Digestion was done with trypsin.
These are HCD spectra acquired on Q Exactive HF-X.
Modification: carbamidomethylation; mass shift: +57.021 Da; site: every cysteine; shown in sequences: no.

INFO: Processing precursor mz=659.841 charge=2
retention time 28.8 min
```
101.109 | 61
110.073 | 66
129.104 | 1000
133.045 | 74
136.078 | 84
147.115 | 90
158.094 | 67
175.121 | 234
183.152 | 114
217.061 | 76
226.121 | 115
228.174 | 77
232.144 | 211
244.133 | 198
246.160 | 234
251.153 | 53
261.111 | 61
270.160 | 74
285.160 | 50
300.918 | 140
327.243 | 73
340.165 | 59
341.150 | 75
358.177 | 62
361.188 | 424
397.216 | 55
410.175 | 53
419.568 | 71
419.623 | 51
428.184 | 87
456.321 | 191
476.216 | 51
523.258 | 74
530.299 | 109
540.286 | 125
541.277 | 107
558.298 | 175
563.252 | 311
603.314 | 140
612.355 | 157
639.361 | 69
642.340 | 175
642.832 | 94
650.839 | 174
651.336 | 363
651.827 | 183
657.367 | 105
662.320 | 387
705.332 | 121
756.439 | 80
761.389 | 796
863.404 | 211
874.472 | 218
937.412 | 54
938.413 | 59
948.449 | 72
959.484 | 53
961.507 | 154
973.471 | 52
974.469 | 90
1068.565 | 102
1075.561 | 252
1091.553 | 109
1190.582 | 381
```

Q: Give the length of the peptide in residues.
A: It has 12 residues.

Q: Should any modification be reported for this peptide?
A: No modification to report.

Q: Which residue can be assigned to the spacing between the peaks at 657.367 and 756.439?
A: Between the peaks lies a gap of 99.072, matching valine (V), for which the residue mass is 99.068.

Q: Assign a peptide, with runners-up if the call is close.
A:
* KDNSIVVSDEGR (99%)

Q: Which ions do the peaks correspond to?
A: 175.121 -> y1, 232.144 -> y2, 361.188 -> y3, 476.216 -> y4, 563.252 -> y5, 662.320 -> y6, 761.389 -> y7, 874.472 -> y8, 961.507 -> y9, 1075.561 -> y10, 1190.582 -> y11, 244.133 -> b2, 358.177 -> b3, 558.298 -> b5, 657.367 -> b6, 756.439 -> b7, 158.094 -> y1-17, 226.121 -> b2-18, 340.165 -> b3-18, 341.150 -> b3-17, 428.184 -> b4-17, 540.286 -> b5-18, 639.361 -> b6-18, 101.109 -> a1, 530.299 -> a5, 650.839 -> precursor-18^2

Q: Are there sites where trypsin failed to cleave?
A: Count: 1. Location: after K1.

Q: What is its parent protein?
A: DNA topoisomerase 4 subunit B (parE, A0A1D2L0P2, Brochothrix thermosphacta), residues 67 to 78.

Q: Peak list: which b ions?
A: b2, b3, b5, b6 and b7.

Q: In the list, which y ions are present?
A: y1, y2, y3, y4, y5, y6, y7, y8, y9, y10 and y11.